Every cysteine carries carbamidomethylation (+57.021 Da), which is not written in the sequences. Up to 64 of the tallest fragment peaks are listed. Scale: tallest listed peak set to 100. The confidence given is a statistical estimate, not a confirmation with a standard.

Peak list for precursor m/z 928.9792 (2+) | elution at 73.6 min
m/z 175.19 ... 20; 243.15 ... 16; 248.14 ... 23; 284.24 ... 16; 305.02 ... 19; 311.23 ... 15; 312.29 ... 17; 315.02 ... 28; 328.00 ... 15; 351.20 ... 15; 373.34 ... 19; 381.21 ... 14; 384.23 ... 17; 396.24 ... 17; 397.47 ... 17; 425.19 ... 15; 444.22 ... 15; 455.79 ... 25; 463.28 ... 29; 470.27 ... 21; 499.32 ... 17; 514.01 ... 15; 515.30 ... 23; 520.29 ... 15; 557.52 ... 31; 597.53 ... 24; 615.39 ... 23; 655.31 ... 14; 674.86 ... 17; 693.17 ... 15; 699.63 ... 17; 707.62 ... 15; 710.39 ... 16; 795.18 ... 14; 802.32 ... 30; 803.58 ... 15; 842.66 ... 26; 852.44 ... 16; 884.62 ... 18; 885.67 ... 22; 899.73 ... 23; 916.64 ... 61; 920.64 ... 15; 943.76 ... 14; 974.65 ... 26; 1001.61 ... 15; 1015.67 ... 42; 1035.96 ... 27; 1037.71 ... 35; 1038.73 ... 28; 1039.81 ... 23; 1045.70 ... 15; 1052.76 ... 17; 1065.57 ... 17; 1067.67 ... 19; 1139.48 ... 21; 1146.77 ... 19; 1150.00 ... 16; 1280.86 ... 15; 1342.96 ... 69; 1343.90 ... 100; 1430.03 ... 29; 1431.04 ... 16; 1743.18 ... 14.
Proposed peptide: LSLNSPVMVNGVETSPGR (probable, 90%)
PTMs: none; Chemical formula: C78H133N23O27S; Share of listed intensity explained: 29%; Bond coverage: 7 of 17; Organism: Deinococcus radiodurans; Residues whose order the peaks leave open: L1-N4, P6-V7, G11-G17
Ions assigned: 175.19 y1 | 311.23 y3-H2O | 312.29 y3-NH3 | 499.32 y5-H2O or y10-H2O^2+ | 515.30 b5 | 802.32 y8 | 842.66 b8 | 916.64 y9 | 1015.67 y10 | 1037.71 b10-H2O | 1146.77 y11 | 1342.96 y13 | 1430.03 y14 | 1431.04 y14 13C

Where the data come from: The material is from Deinococcus radiodurans R1 = ATCC 13939 = DSM 20539. Experimental condition: strain: R1 (ATCC 13939); material: whole-cell lysate; genotype: wild type; treatment: 8-oxoG-modified RNA bait; medium: TGY; time: harvested at OD600 0.8; extract: RNA affinity pull-down eluate. The sample was digested using trypsin. Frag. method: HCD. Expect fragment mass errors of up to 0.5 m/z.